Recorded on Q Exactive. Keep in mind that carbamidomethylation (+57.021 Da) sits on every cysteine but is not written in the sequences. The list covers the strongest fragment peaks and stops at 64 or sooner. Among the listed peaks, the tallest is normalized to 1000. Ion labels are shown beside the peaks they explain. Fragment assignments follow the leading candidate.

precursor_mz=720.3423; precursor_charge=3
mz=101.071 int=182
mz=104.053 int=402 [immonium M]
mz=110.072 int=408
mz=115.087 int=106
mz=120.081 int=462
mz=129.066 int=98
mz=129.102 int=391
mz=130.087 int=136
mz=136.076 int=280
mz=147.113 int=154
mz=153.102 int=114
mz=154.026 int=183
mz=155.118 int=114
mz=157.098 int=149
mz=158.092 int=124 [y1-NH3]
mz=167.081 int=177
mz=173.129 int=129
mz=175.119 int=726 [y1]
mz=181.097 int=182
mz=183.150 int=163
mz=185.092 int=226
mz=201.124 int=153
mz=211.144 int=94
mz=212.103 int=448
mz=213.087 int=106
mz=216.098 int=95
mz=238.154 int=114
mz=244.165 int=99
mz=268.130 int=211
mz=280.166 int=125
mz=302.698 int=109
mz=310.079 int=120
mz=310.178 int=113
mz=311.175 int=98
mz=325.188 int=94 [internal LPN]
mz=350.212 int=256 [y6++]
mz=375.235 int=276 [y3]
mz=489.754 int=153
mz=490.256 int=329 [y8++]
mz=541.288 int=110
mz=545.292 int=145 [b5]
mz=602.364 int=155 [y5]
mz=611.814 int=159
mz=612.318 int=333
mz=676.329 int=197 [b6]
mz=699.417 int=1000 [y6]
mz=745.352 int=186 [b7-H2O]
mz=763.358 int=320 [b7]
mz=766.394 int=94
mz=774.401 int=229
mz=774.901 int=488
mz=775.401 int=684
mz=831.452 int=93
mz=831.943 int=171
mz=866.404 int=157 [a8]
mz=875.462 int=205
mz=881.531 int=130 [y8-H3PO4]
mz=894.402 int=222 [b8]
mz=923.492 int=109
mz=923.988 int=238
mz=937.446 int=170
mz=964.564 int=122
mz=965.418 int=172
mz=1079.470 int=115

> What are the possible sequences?
#1 RSMLGMSMANTS(+79.97)LPNISLR, probability 90%
#2 RSMLGMSMANT(+79.97)SLPNISLR, probability 10%

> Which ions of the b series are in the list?
b5, b6, b7 and b8.

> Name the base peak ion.
m/z 699.417 is identified as y6, representing the last 6 residues (PNISLR), charge 1+.

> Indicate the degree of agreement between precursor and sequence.
Error in ppm: -2.2 (calculated m/z 720.3439).

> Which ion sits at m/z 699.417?
The ion y6 gives the peak at m/z 699.417; it corresponds to the last 6 residues (PNISLR), charge 1+.